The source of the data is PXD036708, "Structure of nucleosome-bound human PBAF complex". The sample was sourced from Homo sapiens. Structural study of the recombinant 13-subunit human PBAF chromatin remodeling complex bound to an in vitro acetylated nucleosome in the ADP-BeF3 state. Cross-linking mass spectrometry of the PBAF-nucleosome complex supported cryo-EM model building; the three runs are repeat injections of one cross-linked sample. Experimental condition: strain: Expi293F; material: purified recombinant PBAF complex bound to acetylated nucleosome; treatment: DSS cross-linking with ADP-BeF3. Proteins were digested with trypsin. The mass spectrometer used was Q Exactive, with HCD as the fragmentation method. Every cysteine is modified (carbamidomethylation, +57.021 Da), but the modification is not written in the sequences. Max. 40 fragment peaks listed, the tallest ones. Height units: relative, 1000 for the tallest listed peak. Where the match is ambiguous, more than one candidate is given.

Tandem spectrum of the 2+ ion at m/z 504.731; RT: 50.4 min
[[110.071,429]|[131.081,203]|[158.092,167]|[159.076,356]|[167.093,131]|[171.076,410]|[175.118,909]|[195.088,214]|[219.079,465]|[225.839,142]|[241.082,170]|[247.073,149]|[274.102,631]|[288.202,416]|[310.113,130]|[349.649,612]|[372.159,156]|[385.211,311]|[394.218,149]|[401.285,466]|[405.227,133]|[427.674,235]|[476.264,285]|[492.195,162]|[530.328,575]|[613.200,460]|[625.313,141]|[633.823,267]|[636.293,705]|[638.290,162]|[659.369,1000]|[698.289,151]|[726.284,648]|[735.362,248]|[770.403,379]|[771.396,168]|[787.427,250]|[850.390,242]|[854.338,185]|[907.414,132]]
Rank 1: TGDVCAVMR
Est. probability: 99%
Alternative assignments: -
Modified residues: only the fixed ones; Molecular formula: C39H69N13O14S2; Monoisotopic mass: 1007.4528 Da; Matched intensity: 31%; Protein match: SWI/SNF complex subunit SMARCC1 (SMARCC1, Q92922); Cleavage: one end was not made by the enzyme; Order not fixed by the main ion series: V7-M8
What each peak is: 175.118 y1 | 636.293 y5 | 274.102 b3 | 159.076 b2 | 476.264 y4 | 735.362 y6 | 850.390 y7 | 131.081 a2 | 158.092 y1-NH3 | 405.227 y3 | 907.414 y8